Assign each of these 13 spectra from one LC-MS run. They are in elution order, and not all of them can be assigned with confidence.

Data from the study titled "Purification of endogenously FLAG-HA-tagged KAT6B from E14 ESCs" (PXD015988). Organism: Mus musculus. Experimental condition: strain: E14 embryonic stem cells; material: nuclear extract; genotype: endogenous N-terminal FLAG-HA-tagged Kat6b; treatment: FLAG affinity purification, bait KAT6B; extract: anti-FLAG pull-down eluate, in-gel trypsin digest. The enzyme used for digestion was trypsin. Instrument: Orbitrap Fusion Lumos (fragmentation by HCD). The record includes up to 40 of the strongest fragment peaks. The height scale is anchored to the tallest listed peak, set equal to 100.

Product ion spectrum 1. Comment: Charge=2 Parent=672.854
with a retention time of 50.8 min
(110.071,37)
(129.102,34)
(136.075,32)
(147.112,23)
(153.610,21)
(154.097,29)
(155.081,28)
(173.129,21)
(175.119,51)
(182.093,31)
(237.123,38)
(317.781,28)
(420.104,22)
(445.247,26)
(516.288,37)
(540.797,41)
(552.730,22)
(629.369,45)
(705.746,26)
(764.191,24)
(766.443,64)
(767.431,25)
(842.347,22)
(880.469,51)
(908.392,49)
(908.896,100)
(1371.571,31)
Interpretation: YTSLNHLAQAAR
Conf.: 99%
Mods: none; Bond coverage: 6 of 11; Order taken from the database: Y1-T2, S3-L4, N5-H6, Q9-A11
Peaks accounted for:
110.071  imm H
136.075  imm Y
175.119  y1
237.123  a2
445.247  y4
516.288  y5
540.797  y10(2+)
629.369  y6
880.469  y8

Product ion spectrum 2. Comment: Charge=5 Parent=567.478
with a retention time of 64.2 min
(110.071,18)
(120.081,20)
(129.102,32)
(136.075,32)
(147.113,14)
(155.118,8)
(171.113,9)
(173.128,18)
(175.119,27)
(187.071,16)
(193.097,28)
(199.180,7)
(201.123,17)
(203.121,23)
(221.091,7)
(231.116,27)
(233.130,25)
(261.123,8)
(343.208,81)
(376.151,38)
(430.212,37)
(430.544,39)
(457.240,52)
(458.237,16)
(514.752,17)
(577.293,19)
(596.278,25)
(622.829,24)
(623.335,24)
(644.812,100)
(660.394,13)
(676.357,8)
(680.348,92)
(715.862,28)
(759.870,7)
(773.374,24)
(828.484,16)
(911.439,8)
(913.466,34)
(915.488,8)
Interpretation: VMVHRPQGPELDADPYDPTEKDPAR
Conf.: 99%
Mods: none; Bond coverage: 12 of 24; Order taken from the database: V1-M2, V3-R5, P6-L11, P18-K21, P23-A24
Peaks accounted for:
110.071  imm H
136.075  imm Y
175.119  y1
187.071  int. DA
203.121  a2
231.116  b2
233.130  int. PY-CO
261.123  int. PY
343.208  y3
376.151  int. DPY
430.212  y11(3+)
430.544  y11(3+) isotope
457.240  y8(2+)
458.237  y4
514.752  y9(2+)
596.278  y10(2+)
622.829  b11(2+)
623.335  b5
644.812  y11(2+)
680.348  b12(2+)
715.862  b13(2+)
773.374  b14(2+)
913.466  y8

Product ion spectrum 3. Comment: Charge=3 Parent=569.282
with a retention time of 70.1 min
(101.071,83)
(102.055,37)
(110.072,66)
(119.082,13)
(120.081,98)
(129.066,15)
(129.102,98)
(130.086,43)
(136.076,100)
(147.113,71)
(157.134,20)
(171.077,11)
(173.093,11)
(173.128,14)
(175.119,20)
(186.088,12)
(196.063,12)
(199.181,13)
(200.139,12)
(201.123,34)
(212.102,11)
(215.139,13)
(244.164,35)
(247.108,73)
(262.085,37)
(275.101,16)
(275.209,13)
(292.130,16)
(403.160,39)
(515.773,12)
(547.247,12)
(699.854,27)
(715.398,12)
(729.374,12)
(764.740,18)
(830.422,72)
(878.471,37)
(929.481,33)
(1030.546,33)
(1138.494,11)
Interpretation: QYQAGQTVTC[Carbamidomethyl]FFKK
Conf.: 99%
Mods: carbamidomethylation on C10; Bond coverage: 7 of 13; Order taken from the database: Q1-Y2, Q3-Q6, C10-F12
Peaks accounted for:
101.071  a1
120.081  imm F
129.066  int. AG
129.102  y1-H2O
130.086  y1-NH3
136.076  imm Y
147.113  y1
173.128  int. TV-CO
186.088  int. GQ
201.123  int. TV
262.085  int. TC[Carbamidomethyl]
275.101  b2-NH3
275.209  y2
292.130  b2
403.160  b3-NH3
515.773  y8(2+)
729.374  y5
830.422  y6
929.481  y7
1030.546  y8

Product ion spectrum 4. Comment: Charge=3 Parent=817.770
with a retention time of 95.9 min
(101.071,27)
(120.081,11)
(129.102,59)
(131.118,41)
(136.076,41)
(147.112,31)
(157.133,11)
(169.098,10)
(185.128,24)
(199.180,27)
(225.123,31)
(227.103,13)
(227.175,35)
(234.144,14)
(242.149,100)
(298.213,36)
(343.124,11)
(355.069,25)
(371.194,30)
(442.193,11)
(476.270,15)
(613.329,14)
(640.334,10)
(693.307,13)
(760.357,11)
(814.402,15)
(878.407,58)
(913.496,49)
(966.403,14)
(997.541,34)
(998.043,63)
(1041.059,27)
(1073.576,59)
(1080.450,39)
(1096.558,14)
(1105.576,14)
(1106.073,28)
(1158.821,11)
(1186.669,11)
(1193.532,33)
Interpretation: LQESPAPEKGEVLGDALQLDTLK
Conf.: 90%
Mods: none; Bond coverage: 9 of 22; Order taken from the database: L1-Q2, P5-A6, P7-V12, G14-L19, D20-T21
Peaks accounted for:
101.071  imm Q
129.102  y1-H2O
147.112  y1
225.123  b2-NH3
242.149  b2
371.194  b3
442.193  int. QESP
476.270  y4
913.496  y17(2+)
997.541  y19(2+)
998.043  y19(2+) isotope
1041.059  y20(2+)
1073.576  y10
1096.558  b21(2+)
1105.576  y21(2+)
1106.073  y21(2+) isotope
1186.669  y11

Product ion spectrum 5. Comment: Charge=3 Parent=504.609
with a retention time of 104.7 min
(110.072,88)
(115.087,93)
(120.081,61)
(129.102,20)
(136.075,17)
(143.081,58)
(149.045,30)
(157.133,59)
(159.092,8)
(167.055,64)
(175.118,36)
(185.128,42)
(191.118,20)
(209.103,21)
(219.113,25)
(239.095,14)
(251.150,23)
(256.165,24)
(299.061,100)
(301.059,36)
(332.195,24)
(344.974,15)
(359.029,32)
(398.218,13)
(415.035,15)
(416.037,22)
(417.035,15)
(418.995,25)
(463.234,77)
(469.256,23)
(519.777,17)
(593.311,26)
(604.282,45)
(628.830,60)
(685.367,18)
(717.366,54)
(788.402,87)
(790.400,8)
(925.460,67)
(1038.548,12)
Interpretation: AAIAFLHALWQDR
Conf.: 99%
Mods: none; Bond coverage: 9 of 12; Order taken from the database: W10-D12
Peaks accounted for:
110.072  imm H
115.087  a2
120.081  imm F
143.081  b2
157.133  int. AI-CO
159.092  imm W
175.118  y1
185.128  int. AI
191.118  int. AF-CO
209.103  int. HA
219.113  int. AF
251.150  int. LH
256.165  b3
332.195  int. IAF
398.218  int. FLH
463.234  y7(2+)
469.256  int. AFLH
519.777  y8(2+)
593.311  y9(2+)
604.282  y4
628.830  y10(2+)
685.367  y11(2+)
717.366  y5
788.402  y6
925.460  y7
1038.548  y8

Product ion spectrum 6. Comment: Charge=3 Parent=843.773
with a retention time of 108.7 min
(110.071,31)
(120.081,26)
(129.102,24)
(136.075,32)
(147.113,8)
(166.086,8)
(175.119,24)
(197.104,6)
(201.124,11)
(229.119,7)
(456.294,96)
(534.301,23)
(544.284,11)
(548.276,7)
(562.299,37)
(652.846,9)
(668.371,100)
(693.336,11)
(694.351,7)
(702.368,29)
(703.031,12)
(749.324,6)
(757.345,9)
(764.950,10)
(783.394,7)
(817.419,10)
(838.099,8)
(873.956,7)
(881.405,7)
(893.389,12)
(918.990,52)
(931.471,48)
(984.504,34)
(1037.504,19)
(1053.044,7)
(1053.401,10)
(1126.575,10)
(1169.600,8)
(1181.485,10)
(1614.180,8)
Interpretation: [Gln->pyro-Glu]-QLLSHMGSTRPLVTELDPDAPIR
Conf.: 90%
Mods: cyclisation to pyroglutamate on the N-terminus; Bond coverage: 10 of 22; Order taken from the database: Q1-S4, G7-L12, T14-E15, P18-D19, A20-I22
Peaks accounted for:
110.071  imm H
175.119  y1
201.124  int. LS
229.119  int. LD
456.294  y4
534.301  a5
544.284  b5-H2O
562.299  b5
652.846  b12(2+)
668.371  y6
693.336  b6
702.368  b13(2+)
783.394  y7
817.419  b15(2+)
838.099  precursor-NH3(3+)
873.956  b16(2+)
918.990  y17(2+)
931.471  b17(2+)
984.504  y18(2+)
1037.504  b19(2+)
1053.044  y19(2+)
1126.575  y10
1169.600  b22-NH3(2+)

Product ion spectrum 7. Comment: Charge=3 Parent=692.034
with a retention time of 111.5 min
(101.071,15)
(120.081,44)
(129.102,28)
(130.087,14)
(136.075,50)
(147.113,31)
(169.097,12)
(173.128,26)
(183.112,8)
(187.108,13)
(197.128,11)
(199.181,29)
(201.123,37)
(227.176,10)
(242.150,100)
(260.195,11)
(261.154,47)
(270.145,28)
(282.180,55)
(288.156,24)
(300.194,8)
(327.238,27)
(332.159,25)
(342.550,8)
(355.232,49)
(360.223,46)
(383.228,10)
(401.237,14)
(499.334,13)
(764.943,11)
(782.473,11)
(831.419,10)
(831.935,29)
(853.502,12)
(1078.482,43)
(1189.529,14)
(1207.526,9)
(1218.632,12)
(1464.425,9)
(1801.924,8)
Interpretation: GAIILSSLLQSC[Carbamidomethyl]DQEVVNK
Conf.: 90%
Mods: carbamidomethylation on C12; Bond coverage: 7 of 18; Order taken from the database: G1-I3, L5-Q10, S11-C12, D13-V16
Peaks accounted for:
101.071  a2
129.102  y1-H2O
130.087  y1-NH3
147.113  y1
242.150  b3
261.154  y2
270.145  int. LSS-H2O
288.156  int. LSS
327.238  a4
355.232  b4
360.223  y3
401.237  int. ILSS
831.419  y7
1078.482  y9

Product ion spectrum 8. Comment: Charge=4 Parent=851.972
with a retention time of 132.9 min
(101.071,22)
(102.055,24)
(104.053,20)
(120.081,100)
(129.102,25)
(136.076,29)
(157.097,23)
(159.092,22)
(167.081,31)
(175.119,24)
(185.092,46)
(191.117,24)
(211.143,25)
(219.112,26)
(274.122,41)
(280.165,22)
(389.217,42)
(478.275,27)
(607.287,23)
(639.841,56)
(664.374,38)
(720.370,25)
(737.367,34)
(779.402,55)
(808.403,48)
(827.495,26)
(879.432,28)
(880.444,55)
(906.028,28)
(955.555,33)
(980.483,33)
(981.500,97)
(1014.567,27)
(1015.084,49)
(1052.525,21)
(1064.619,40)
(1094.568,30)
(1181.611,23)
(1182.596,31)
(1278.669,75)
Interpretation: FAPYKPQEILLKPLLFEVPSITTDSVFVGR
Conf.: 90%
Mods: none; Bond coverage: 11 of 29; Order taken from the database: F1-A2, P3-E17, S25-V26, F27-G29
Peaks accounted for:
101.071  imm Q
102.055  imm E
120.081  imm F
129.102  int. VG-CO
136.076  imm Y
157.097  int. VG
167.081  int. PS-H2O
175.119  y1
185.092  int. PS
191.117  a2
211.143  int. PL
219.112  b2
389.217  int. PYK
478.275  y4
639.841  y12(2+)
664.374  y6
779.402  y7
880.444  y8
981.500  y9
1014.567  b17(2+)
1094.568  y10
1181.611  y11
1278.669  y12
Probably mixed in: LC[Carbamidomethyl]YVALDFEQEMATAASSSSLEK (3+), giving b2 274.122, b5 607.287, b6 720.370, y7 737.367, y8 808.403, y9 879.432, y10 980.483

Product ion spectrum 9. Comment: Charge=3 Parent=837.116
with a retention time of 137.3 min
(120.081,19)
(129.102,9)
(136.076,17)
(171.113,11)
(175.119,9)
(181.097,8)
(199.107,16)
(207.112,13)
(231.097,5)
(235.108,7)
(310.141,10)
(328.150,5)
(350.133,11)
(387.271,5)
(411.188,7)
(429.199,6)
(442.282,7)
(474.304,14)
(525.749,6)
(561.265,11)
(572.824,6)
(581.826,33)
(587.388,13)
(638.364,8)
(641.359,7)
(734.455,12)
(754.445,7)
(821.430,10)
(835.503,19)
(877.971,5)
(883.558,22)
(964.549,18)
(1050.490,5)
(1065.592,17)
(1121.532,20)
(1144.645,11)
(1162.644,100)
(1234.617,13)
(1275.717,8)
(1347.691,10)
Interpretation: AYDMLDKVNALLPTETFISVIR
Conf.: 99%
Mods: none; Bond coverage: 14 of 21; Order taken from the database: A1-Y2, M4-N9, V20-I21
Peaks accounted for:
120.081  imm F
136.076  imm Y
171.113  int. PT-CO
175.119  y1
181.097  int. PT-H2O
199.107  int. PT
207.112  a2
231.097  int. TE
235.108  b2
310.141  int. PTE-H2O
328.150  int. PTE
350.133  b3
387.271  y3
429.199  int. PTET
474.304  y4
525.749  b9(2+)
561.265  b10(2+)
572.824  y10-H2O(2+)
581.826  y10(2+)
587.388  y5
638.364  y11(2+)
734.455  y6
835.503  y7
964.549  y8
1050.490  b9
1065.592  y9
1121.532  b10
1144.645  y10-H2O
1162.644  y10
1234.617  b11
1275.717  y11
1347.691  b12

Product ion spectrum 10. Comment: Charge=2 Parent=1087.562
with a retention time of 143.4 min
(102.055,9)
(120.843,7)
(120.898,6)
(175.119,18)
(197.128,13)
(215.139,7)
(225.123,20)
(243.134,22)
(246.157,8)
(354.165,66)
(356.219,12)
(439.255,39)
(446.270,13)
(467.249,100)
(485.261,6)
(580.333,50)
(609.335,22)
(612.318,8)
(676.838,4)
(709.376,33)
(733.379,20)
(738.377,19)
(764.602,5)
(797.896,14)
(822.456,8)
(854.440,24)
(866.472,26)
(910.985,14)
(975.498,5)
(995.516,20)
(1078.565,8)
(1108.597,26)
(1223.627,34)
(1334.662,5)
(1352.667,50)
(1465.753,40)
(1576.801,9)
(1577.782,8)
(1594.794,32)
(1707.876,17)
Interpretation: [Gln->pyro-Glu]-QIEILELEDLEKEYSLAR
Conf.: 99%
Mods: cyclisation to pyroglutamate on the N-terminus; Bond coverage: 15 of 17; Order taken from the database: Q1-I2, S15-L16
Peaks accounted for:
102.055  imm E
175.119  y1
197.128  a2
215.139  int. IE-CO
225.123  b2
243.134  int. IE
246.157  y2
354.165  b3
356.219  int. IEI
439.255  a4
446.270  y4
467.249  b4
485.261  int. EILE
580.333  b5
609.335  y5
612.318  y10(2+)
676.838  y11(2+)
709.376  b6
733.379  y12(2+)
738.377  y6
797.896  y13(2+)
822.456  b7
854.440  y14(2+)
866.472  y7
910.985  y15(2+)
975.498  y16(2+)
995.516  y8
1078.565  precursor-H2O(2+)
1108.597  y9
1223.627  y10
1334.662  y11-H2O
1352.667  y11
1465.753  y12
1594.794  y13
1707.876  y14

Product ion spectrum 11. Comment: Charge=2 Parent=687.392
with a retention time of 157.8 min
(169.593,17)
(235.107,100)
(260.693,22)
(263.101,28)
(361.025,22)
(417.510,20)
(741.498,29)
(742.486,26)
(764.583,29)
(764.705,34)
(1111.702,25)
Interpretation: DFEQLINIILR
Conf.: 60%
Peaks accounted for:
235.107  a2
263.101  b2
741.498  y6
1111.702  y9

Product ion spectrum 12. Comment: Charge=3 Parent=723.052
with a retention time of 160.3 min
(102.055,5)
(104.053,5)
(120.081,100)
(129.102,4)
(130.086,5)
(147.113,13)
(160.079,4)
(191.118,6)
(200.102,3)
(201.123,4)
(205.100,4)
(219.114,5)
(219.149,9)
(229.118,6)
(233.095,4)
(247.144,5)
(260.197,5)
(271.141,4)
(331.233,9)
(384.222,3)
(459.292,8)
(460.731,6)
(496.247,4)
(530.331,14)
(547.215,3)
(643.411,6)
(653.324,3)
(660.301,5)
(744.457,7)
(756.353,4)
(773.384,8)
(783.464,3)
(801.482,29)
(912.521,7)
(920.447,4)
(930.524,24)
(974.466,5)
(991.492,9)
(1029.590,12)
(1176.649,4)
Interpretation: MTENALLFAFVEGTLAQAIK
Conf.: 99%
Mods: none; Bond coverage: 16 of 19; Order taken from the database: M1-T2, E3-A5
Peaks accounted for:
102.055  imm E
104.053  imm M
120.081  imm F
129.102  y1-H2O
130.086  y1-NH3
147.113  y1
191.118  int. FA-CO
200.102  int. AQ
201.123  int. VE-CO
205.100  a2
219.114  int. FA
219.149  int. FV-CO
229.118  int. VE
233.095  b2
247.144  int. FV
260.197  y2
271.141  int. AQA
331.233  y3
384.222  int. LAQA
459.292  y4
530.331  y5
547.215  b5
643.411  y6
660.301  b6
744.457  y7
756.353  b7-NH3
773.384  b7
783.464  y8-H2O
801.482  y8
912.521  y9-H2O
920.447  b8
930.524  y9
974.466  b9-NH3
991.492  b9
1029.590  y10
1176.649  y11

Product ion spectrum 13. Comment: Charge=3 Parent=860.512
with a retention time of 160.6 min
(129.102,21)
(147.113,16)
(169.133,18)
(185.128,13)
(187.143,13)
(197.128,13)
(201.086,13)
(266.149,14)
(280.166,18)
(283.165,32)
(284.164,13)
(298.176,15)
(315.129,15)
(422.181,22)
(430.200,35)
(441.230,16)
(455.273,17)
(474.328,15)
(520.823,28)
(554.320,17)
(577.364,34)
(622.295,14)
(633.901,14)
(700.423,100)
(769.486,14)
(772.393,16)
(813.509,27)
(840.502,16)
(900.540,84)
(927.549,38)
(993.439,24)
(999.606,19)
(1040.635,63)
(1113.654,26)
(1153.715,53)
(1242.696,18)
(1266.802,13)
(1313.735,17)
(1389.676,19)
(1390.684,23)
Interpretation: KTLLDVVSALLLAENVSLPETLIK
Conf.: 99%
Mods: none; Bond coverage: 14 of 23; Order taken from the database: K1-V7, S8-A9, P19-E20
Peaks accounted for:
129.102  y1-H2O
147.113  y1
185.128  int. AL
187.143  y3(2+)
201.086  int. AE
280.166  int. SLP-H2O
298.176  int. SLP
315.129  int. AEN
455.273  b9-H2O(2+)
474.328  y4
520.823  b10(2+)
554.320  b5-NH3
577.364  b11(2+)
633.901  b12(2+)
700.423  y6
769.486  b7
813.509  y7
840.502  b16(2+)
900.540  y8
927.549  b9
999.606  y9
1040.635  b10
1113.654  y10
1153.715  b11
1242.696  y11
1266.802  b12
1313.735  y12